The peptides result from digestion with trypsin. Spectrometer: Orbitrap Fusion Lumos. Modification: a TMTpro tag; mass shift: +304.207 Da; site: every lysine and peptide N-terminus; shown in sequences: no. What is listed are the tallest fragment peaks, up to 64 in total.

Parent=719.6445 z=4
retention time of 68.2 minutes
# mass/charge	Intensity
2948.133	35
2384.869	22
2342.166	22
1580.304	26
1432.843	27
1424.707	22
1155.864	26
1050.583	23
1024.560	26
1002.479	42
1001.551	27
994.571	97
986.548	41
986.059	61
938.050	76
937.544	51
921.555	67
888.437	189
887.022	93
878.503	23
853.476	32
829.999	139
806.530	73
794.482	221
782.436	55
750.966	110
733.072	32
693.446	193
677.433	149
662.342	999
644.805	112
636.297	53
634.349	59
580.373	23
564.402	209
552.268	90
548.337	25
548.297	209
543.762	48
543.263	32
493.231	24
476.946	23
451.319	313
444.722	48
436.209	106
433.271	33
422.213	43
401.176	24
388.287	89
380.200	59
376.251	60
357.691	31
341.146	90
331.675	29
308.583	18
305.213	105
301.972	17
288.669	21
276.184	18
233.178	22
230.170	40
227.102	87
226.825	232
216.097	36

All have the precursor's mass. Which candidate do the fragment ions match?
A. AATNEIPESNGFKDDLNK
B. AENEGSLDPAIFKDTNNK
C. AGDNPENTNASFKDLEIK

Option C, AGDNPENTNASFKDLEIK. Ion types: b and y; matched: 5 for A, 5 for B and 18 for C.

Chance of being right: 99%
Annotation: int NT = 216.097; int PE = 227.102; cleaved tag = 305.213; int NPE = 341.146; b1 = 376.251; int NTNA = 401.176; b2 = 433.271; y1 = 451.319; b3 = 548.297; int KD = 548.337; y2 = 564.402; int FK = 580.373; a4 = 634.349; b4 = 662.342; y6^2+ = 677.433; y3 = 693.446; y7^2+ = 750.966; int SFKD = 782.436; y8^2+ = 794.482; y4 = 806.530; y9^2+ = 829.999; y10-NH3^2+ = 878.503; y10^2+ = 887.022; b6 = 888.437; y5 = 921.555; y11^2+ = 937.544; y11^2+ iso1 = 938.050; y12-NH3^2+ = 986.059; y12^2+ = 994.571; b7 = 1002.479; y13-NH3^2+ = 1050.583